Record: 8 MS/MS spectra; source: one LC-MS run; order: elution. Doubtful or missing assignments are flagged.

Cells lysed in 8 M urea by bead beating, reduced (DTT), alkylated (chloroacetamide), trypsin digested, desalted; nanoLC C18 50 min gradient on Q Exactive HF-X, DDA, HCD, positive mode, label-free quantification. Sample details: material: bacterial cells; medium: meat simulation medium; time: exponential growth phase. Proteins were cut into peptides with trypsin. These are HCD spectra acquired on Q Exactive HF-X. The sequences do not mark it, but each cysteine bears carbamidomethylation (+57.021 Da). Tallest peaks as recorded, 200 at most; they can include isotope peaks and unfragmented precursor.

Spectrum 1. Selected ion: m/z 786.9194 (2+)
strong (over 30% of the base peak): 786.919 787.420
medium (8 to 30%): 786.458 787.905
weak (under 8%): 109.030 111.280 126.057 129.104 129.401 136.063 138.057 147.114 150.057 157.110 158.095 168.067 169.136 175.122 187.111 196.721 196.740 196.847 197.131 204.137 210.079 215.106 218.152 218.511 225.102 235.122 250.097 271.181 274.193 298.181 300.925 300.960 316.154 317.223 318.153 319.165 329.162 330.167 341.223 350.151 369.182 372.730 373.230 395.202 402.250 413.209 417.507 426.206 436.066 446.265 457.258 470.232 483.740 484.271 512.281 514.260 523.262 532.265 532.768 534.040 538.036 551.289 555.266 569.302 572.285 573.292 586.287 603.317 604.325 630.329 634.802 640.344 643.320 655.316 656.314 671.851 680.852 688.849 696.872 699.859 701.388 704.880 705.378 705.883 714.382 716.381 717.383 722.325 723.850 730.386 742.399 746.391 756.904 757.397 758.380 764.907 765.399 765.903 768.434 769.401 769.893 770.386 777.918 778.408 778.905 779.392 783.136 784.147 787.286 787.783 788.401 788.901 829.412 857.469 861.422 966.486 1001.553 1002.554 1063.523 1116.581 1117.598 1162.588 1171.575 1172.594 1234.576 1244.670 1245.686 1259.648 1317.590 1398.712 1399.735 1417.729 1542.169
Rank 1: RGDKDTALANENIR
Probability: 99%
Calculated monoisotopic mass: 1571.8016 Da
Cleavages seen: 7 of 13
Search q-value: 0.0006
Neutral mass: 1571.824 Da
Annotation:
175.122  y1 +R
402.250  y3 +NI
716.381  y6 +ANE
1001.553  y9 +TAL
1116.581  y10 +D
1244.670  y11 +K
329.162  b3 +RGD
457.258  b4 +K
572.285  b5 +D
857.469  b8 +TAL
1171.575  b11 +ANE
586.287  b11(2+)
643.320  b12(2+) +N
1398.712  b13 +I
699.859  b13(2+)
157.110  y1-H2O
158.095  y1-NH3
271.181  y2-NH3
514.260  y4-NH3
671.851  y12-NH3(2+)
555.266  b5-NH3
655.316  b6-H2O
634.802  b12-NH3(2+)
777.918  p-H2O(2+)
778.408  p-NH3(2+)
786.919  p(2+)
330.167  b3 13C
573.292  b5 13C
656.314  b6-H2O 13C
717.383  y6 13C
778.905  p-NH3(2+) 13C
787.420  p(2+) 13C
1002.554  y9 13C

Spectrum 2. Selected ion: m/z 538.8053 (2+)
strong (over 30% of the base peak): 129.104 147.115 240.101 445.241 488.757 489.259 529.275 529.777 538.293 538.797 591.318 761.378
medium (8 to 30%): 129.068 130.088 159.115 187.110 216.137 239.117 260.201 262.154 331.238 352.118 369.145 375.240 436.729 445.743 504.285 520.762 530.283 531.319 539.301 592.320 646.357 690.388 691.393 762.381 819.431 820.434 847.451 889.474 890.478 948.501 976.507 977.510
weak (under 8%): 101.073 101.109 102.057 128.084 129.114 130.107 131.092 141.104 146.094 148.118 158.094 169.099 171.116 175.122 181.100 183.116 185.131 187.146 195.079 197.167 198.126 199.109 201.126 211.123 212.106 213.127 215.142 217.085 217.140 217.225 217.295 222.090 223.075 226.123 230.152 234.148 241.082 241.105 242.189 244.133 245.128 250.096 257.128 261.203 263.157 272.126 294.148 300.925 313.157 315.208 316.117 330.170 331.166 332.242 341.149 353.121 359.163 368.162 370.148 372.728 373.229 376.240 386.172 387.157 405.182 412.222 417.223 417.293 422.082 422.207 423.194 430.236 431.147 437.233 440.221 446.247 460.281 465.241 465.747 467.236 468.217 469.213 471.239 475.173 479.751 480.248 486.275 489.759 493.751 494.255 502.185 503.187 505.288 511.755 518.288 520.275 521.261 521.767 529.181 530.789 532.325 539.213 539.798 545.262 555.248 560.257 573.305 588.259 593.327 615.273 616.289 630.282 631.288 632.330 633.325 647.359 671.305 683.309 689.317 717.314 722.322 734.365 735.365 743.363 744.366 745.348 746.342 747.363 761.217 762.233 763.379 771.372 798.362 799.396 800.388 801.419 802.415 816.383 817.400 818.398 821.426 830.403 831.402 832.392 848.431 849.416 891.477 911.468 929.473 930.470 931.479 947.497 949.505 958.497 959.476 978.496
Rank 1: KTITDEEIK
Probability: 90%
Calculated monoisotopic mass: 1075.5761 Da
Cleavages seen: 7 of 8
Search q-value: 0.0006
Neutral mass: 1075.596 Da
Annotation:
147.115  y1 +K
260.201  y2 +I
518.288  y4 +EE
633.325  y5 +D
734.365  y6 +T
847.451  y7 +I
948.501  y8 +T
230.152  b2 +KT
817.400  b7
129.104  y1-H2O
130.088  y1-NH3
242.189  y2-H2O
616.289  y5-NH3
213.127  b2-NH3
799.396  b7-H2O
800.388  b7-NH3
101.109  a1
102.057  Imm-E
130.107  y1-H2O 13C
131.092  y1-NH3 13C
148.118  y1 13C
261.203  y2 13C
735.365  y6 13C
818.398  b7 13C
949.505  y8 13C
Likely also present: QQEVSEISR (2+, m/z 538.28): y1 175.122, b2 257.128, y2 262.154, y3 375.240, b3 386.172, y4 504.285, y5 591.318, y6 690.388, y7 819.431, y8 947.497

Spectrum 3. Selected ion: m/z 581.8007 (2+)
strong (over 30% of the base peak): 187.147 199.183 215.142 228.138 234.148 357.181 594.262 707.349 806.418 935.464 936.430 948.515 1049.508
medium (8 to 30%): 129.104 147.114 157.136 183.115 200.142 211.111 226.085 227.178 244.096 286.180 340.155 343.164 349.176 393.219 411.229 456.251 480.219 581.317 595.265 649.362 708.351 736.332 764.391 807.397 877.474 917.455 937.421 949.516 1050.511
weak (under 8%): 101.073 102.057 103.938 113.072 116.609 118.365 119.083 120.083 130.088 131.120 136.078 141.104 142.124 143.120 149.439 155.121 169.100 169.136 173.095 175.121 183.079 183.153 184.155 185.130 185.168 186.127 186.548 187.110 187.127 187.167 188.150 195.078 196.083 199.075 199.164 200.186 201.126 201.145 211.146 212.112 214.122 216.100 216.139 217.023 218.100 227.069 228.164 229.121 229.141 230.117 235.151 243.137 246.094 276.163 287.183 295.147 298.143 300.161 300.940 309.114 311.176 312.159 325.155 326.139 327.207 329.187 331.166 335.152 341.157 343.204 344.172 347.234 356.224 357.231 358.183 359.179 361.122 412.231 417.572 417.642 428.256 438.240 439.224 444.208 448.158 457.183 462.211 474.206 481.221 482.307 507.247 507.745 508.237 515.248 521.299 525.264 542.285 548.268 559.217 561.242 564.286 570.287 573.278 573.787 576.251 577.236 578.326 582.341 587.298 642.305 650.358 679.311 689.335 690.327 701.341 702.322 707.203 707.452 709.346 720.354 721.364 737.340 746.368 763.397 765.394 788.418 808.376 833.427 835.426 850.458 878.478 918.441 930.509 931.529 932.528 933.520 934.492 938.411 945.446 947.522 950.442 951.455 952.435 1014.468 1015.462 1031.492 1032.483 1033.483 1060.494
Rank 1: INEVLNMDSK
Probability: 99%
Calculated monoisotopic mass: 1161.5700 Da
Cleavages seen: 9 of 9
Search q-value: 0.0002
Neutral mass: 1161.587 Da
Annotation:
147.114  y1 +K
234.148  y2 +S
349.176  y3 +D
480.219  y4 +M
594.262  y5 +N
707.349  y6 +L
806.418  y7 +V
935.464  y8 +E
1049.508  y9 +N
228.138  b2 +IN
357.181  b3 +E
456.251  b4 +V
129.104  y1-H2O
130.088  y1-NH3
216.139  y2-H2O
331.166  y3-H2O
462.211  y4-H2O
576.251  y5-H2O
577.236  y5-NH3
689.335  y6-H2O
690.327  y6-NH3
917.455  y8-H2O
918.441  y8-NH3
1031.492  y9-H2O
1032.483  y9-NH3
211.111  b2-NH3
340.155  b3-NH3
438.240  b4-H2O
439.224  b4-NH3
200.142  a2
329.187  a3
428.256  a4
201.126  internal-EV-CO
216.100  internal-NE-CO
218.100  internal-NM-CO
226.085  internal-NE-H2O
229.121  internal-EV
244.096  internal-NE
246.094  internal-NM
325.155  internal-NEV-H2O
327.207  internal-VLN
343.164  internal-NEV
359.179  internal-LNM
361.122  internal-NMD
448.158  internal-NMDS
474.206  internal-LNMD
102.057  Imm-E
201.145  a2 13C
212.112  b2-NH3 13C
229.141  b2 13C
235.151  y2 13C
341.157  b3-NH3 13C
358.183  b3 13C
481.221  y4 13C
595.265  y5 13C
708.351  y6 13C
1033.483  y9-NH3 13C
1050.511  y9 13C
Likely also present: LIEAGMNVCR (2+, m/z 581.79): y1 175.121, b2 227.178, y2 335.152, b3 356.224, y4 548.268, y5 679.311, y6 736.332

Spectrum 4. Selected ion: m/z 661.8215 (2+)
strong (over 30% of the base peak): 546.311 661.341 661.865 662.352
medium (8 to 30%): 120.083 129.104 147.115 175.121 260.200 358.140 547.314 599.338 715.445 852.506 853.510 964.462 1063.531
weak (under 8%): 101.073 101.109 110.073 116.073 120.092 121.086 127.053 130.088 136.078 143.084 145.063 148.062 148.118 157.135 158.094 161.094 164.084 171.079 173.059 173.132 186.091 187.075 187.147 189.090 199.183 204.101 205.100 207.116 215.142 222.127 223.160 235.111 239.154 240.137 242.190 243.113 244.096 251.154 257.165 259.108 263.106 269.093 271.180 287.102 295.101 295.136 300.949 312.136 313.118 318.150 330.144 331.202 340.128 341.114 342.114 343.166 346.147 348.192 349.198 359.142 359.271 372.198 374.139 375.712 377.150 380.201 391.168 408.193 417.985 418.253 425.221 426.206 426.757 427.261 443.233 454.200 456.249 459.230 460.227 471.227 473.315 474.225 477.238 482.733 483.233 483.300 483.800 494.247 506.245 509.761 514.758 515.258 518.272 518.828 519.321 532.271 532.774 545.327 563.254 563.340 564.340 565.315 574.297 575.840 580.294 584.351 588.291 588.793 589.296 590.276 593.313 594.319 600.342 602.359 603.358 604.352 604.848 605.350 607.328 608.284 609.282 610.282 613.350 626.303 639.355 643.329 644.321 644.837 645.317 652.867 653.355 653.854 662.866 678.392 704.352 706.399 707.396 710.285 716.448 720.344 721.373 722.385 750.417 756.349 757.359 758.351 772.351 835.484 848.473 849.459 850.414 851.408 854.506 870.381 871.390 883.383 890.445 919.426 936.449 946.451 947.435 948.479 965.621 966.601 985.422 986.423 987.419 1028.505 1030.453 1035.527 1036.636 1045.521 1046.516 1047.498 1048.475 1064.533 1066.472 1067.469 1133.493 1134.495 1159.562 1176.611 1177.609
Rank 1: KQWGLHYDFE
Probability: 90%
Calculated monoisotopic mass: 1321.6091 Da
Cleavages seen: 5 of 9
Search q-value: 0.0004
Neutral mass: 1321.628 Da
Annotation:
148.062  y1 +E
295.136  y2 +F
710.285  y5 +HYD
1066.472  y8 +WGL
257.165  b2 +KQ
613.350  b5 +WGL
750.417  b6 +H
375.712  b6(2+)
1028.505  b8 +YD
514.758  b8(2+)
588.291  b9(2+) +F
1048.475  y8-H2O
239.154  b2-H2O
240.137  b2-NH3
506.245  b8-NH3(2+)
101.109  a1
101.073  Imm-Q
110.073  Imm-H
120.083  Imm-F
136.078  Imm-Y
121.086  Imm-F 13C
515.258  b8(2+) 13C
1067.469  y8 13C

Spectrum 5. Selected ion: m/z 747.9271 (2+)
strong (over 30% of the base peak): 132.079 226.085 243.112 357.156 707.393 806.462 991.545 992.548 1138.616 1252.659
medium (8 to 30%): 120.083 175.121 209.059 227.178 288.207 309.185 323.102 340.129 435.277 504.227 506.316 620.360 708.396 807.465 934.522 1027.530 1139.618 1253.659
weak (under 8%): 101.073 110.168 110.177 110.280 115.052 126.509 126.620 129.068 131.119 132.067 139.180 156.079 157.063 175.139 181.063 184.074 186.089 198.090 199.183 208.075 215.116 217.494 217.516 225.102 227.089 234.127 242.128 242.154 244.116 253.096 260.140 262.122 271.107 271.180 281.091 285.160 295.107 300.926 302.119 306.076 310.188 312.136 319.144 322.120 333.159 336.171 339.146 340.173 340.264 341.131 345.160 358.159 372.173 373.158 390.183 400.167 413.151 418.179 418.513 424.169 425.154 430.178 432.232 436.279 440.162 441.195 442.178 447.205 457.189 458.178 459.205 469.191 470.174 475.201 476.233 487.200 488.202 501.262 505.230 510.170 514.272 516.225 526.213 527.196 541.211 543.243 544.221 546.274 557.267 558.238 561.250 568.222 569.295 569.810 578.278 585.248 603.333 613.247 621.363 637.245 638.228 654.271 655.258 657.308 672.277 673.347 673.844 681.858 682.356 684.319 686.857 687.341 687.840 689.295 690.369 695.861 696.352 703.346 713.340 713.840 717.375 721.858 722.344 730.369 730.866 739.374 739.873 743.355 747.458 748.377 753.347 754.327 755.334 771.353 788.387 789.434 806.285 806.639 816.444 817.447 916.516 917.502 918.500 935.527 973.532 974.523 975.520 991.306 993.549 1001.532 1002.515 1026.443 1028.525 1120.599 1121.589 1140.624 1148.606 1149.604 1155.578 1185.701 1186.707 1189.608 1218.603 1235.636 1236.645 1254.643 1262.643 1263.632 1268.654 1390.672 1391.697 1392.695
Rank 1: LILQPNIGEENVR
Probability: 80%
Neutral mass: 1493.840 Da
Annotation:
175.121  y1 +R
703.346  y6
1027.530  y9 +PNI
514.272  y9(2+)
227.178  b2 +LI
340.264  b3 +L
569.295  y10-H2O(2+)
199.183  a2
101.073  Imm-Q
1028.525  y9 13C
Likely also present: NQNFGQVSNAFIR (2+, m/z 747.89): b2 243.112, y2 288.207, b3 357.156, y3 435.277, b4 504.227, y4 506.316, b5 561.250, y5 620.360, y6 707.393, y7 806.462, y8 934.522, y9 991.545, y10 1138.616, y11 1252.659

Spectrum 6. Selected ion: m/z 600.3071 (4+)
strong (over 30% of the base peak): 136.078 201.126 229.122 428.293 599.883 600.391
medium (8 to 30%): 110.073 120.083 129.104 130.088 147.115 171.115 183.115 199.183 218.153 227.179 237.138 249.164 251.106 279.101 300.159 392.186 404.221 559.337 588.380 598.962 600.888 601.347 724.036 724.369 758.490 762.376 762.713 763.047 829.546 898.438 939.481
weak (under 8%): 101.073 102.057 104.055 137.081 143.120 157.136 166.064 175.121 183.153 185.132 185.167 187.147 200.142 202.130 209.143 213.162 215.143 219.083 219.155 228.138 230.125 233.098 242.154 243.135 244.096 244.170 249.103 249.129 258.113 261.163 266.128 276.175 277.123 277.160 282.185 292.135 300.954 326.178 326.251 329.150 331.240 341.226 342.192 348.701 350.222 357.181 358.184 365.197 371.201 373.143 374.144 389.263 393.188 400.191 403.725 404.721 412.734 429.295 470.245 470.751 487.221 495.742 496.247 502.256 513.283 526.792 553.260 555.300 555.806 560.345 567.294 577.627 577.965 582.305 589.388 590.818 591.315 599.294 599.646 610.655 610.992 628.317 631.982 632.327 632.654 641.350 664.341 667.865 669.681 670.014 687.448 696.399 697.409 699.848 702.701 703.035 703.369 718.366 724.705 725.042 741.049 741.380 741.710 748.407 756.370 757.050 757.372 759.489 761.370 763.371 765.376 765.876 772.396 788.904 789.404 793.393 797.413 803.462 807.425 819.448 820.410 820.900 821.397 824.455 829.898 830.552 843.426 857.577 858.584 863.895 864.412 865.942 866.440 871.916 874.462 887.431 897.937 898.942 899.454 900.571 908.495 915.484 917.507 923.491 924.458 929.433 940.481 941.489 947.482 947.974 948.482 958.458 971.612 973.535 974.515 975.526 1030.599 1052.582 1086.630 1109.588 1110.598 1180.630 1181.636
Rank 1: IDYIVHQMAM[Oxidation]AGLDQHMPLAK
Probability: 95%
Calculated monoisotopic mass: 2397.1643 Da
Cleavages seen: 20 of 20
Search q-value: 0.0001
Neutral mass: 2397.199 Da
Annotation:
147.115  y1 +K
218.153  y2 +A
331.240  y3 +L
428.293  y4 +P
559.337  y5 +M
696.399  y6 +H
348.701  y6(2+)
824.455  y7 +Q
412.734  y7(2+)
939.481  y8 +D
470.245  y8(2+)
526.792  y9(2+) +L
1109.588  y10 +G
555.300  y10(2+)
1180.630  y11 +A
590.818  y11(2+)
664.341  y12(2+) +M[Oxidation]
699.848  y13(2+) +A
765.376  y14(2+) +M
897.937  y16(2+) +HQ
947.482  y17(2+) +V
631.982  y17(3+)
669.681  y18(3+) +I
724.036  y19(3+) +Y
762.376  y20(3+) +D
229.122  b2 +ID
392.186  b3 +Y
371.201  b6(2+) +IVH
129.104  y1-H2O
130.088  y1-NH3
200.142  y2-H2O
807.425  y7-NH3
404.221  y7-NH3(2+)
582.305  y11-NH3(2+)
756.370  y14-H2O(2+)
820.410  y15-H2O(2+)
820.900  y15-NH3(2+)
865.942  y16-CH4SO(2+)
201.126  a2
143.120  internal-GL-CO
157.136  internal-LA-CO
171.115  internal-GL
185.132  internal-LA
185.167  internal-IV-CO
209.143  internal-VH-CO
213.162  internal-IV
219.083  internal-AM[Oxidation]
237.138  internal-VH
242.154  internal-AGL
244.096  internal-DQ
249.164  internal-YI-CO
251.106  internal-DY-CO
266.128  internal-HQ
277.160  internal-YI
279.101  internal-DY
282.185  internal-PLA
342.192  internal-MPL
350.222  internal-IVH
357.181  internal-LDQ
365.197  internal-VHQ
101.073  Imm-Q
104.055  Imm-M
110.073  Imm-H
136.078  Imm-Y
137.081  Imm-Y 13C
202.130  a2 13C
219.155  y2 13C
230.125  b2 13C
358.184  internal-LDQ 13C
393.188  b3 13C
404.721  y7-NH3(2+) 13C
429.295  y4 13C
555.806  y10(2+) 13C
560.345  y5 13C
591.315  y11(2+) 13C
670.014  y18(3+) 13C
697.409  y6 13C
724.369  y19(3+) 13C
724.705  y19(3+) 13C2
725.042  y19(3+) 13C3
762.713  y20(3+) 13C
763.047  y20(3+) 13C2
765.876  y14(2+) 13C
821.397  y15-NH3(2+) 13C
866.440  y16-CH4SO(2+) 13C
898.438  y16(2+) 13C
898.942  y16(2+) 13C2
940.481  y8 13C
941.489  y8 13C2
1110.598  y10 13C
1181.636  y11 13C

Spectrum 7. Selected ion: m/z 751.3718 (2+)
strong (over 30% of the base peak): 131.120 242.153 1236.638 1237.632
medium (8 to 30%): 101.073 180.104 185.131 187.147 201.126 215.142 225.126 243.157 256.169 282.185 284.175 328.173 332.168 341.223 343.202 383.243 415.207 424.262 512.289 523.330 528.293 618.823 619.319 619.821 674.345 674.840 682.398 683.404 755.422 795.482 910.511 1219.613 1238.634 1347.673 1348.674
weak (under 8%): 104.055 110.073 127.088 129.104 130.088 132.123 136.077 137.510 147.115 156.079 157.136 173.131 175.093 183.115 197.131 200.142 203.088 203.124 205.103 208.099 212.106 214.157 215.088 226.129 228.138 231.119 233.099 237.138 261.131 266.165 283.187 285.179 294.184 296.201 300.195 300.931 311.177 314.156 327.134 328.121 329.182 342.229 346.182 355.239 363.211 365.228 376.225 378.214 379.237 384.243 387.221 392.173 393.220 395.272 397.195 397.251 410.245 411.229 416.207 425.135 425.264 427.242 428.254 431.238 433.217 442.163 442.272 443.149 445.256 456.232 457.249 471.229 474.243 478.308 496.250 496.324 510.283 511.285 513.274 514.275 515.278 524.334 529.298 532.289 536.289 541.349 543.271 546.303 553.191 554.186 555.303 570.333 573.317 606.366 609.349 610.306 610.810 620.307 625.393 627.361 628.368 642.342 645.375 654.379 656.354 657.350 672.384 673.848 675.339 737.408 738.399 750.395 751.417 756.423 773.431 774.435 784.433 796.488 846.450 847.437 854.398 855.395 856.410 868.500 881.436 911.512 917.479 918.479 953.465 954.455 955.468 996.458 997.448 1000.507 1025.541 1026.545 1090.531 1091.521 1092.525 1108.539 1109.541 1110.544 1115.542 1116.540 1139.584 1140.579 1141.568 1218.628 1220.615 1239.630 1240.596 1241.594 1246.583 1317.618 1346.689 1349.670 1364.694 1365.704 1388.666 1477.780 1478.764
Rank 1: IAAMDSEVDIYFK
Probability: 90%
Calculated monoisotopic mass: 1500.7170 Da
Cleavages seen: 10 of 12
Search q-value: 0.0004
Neutral mass: 1500.729 Da
Annotation:
147.115  y1 +K
294.184  y2 +F
457.249  y3 +Y
570.333  y4 +I
784.433  y6 +VD
1000.507  y8 +SE
1115.542  y9 +D
1246.583  y10 +M
1317.618  y11 +A
1388.666  y12 +A
185.131  b2 +IA
256.169  b3 +A
129.104  y1-H2O
130.088  y1-NH3
157.136  a2
104.055  Imm-M
136.077  Imm-Y
1116.540  y9 13C
Likely also present: LQVTVMTIQPNDDIGLEVHK (3+, m/z 750.74): b2 242.153, y2 284.175, b3 341.223, y3 383.243, b4 442.272, y4 512.289, b6 672.384, y6 682.398, b7 773.431, y7 795.482, y8 910.511, y9 1025.541, y10 1139.584, y11 1236.638, y12 1364.694, y13 1477.780

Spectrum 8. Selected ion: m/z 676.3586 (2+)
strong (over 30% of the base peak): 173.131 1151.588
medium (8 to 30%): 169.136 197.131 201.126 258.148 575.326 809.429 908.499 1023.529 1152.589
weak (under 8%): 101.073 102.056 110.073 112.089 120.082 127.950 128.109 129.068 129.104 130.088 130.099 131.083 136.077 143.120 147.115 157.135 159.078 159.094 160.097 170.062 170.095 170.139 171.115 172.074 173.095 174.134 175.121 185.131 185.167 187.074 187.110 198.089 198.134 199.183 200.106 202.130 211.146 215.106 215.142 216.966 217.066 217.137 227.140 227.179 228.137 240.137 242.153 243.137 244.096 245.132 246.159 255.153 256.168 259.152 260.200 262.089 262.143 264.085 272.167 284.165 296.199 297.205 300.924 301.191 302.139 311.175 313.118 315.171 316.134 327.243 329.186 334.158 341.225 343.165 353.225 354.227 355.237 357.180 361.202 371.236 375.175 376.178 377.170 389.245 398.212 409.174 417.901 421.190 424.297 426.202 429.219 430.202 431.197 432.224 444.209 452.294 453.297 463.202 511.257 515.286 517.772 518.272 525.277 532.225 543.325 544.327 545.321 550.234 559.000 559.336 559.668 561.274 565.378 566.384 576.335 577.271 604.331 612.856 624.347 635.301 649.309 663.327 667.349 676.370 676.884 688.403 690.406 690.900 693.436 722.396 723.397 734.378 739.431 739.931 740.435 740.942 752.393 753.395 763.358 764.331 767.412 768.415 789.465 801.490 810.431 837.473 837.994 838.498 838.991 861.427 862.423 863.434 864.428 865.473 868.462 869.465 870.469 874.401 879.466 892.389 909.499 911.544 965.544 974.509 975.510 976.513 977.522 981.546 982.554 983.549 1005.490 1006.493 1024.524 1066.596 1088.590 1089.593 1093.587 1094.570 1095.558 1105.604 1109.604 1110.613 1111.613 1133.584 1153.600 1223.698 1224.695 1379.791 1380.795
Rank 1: SLGADVSFWEIK
Probability: 99%
Calculated monoisotopic mass: 1350.6820 Da
Cleavages seen: 10 of 11
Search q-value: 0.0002
Neutral mass: 1350.703 Da
Annotation:
147.115  y1 +K
260.200  y2 +I
389.245  y3 +E
575.326  y4 +W
722.396  y5 +F
809.429  y6 +S
908.499  y7 +V
1023.529  y8 +D
1094.570  y9 +A
1151.588  y10 +G
201.126  b2 +SL
258.148  b3 +G
329.186  b4 +A
129.104  y1-H2O
130.088  y1-NH3
371.236  y3-H2O
1133.584  y10-H2O
240.137  b3-H2O
311.175  b4-H2O
426.202  b5-H2O
525.277  b6-H2O
173.131  a2
301.191  a4
667.349  p-H2O(2+)
101.073  internal-GA-CO
129.068  internal-GA
143.120  internal-LG-CO
159.078  internal-AD-CO
171.115  internal-LG
187.074  internal-AD
187.110  internal-VS
215.106  internal-DV
215.142  internal-EI-CO
242.153  internal-LGA
243.137  internal-EI
244.096  internal-GAD
302.139  internal-DVS
316.134  internal-WE
334.158  internal-FW
343.165  internal-GADV
357.180  internal-LGAD
421.190  internal-SFW
429.219  internal-WEI
463.202  internal-FWE
550.234  internal-SFWE
102.056  Imm-E
120.082  Imm-F
159.094  Imm-W
160.097  Imm-W 13C
174.134  a2 13C
202.130  b2 13C
259.152  b3 13C
576.335  y4 13C
723.397  y5 13C
810.431  y6 13C
909.499  y7 13C
1024.524  y8 13C
1152.589  y10 13C
1153.600  y10 13C2